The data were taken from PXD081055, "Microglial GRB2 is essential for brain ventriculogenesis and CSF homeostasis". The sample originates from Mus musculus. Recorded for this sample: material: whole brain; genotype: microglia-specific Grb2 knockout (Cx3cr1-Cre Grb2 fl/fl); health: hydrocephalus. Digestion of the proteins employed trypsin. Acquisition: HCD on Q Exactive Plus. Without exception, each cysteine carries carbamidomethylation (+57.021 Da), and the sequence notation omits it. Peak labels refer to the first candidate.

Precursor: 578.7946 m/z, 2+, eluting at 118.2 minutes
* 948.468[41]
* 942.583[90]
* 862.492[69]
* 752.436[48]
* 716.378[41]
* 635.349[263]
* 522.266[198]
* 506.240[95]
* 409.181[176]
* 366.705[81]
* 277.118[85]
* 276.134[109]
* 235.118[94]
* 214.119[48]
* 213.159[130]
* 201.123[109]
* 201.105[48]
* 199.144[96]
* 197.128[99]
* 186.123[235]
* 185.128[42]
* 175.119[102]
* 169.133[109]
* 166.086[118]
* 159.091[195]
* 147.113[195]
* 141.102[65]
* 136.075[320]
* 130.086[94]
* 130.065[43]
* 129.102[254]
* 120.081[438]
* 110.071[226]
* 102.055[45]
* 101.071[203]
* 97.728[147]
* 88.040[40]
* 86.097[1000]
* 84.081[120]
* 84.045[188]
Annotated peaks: 166.086 [y1 +F]; 409.181 [b4]; 522.266 [b5 +I]; 635.349 [b6 +L]; 366.705 [b7++ +P]; 276.134 [y2-H2O]; 277.118 [y2-NH3]; 102.055 [a1]; 185.128 [internal-AI]; 84.045 [Imm-E-H2O]; 86.097 [Imm-L/I]; 101.071 [Imm-Q]; 110.071 [Imm-H]; 120.081 [Imm-F]
Match: EAHAILPMQF
Estimated probability: 0.99
Alternative assignments: none
Chemical formula: C53H81N13O14S
Theoretical neutral mass: 1155.5747 Da
Precursor mass error: -0.0 ppm
Backbone bonds with an ion: 5 of 9
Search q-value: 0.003
Protein match: Neurobeachin (Nbea, Q9EPN1)
Organism: Mus musculus
Termini: one end was not made by the enzyme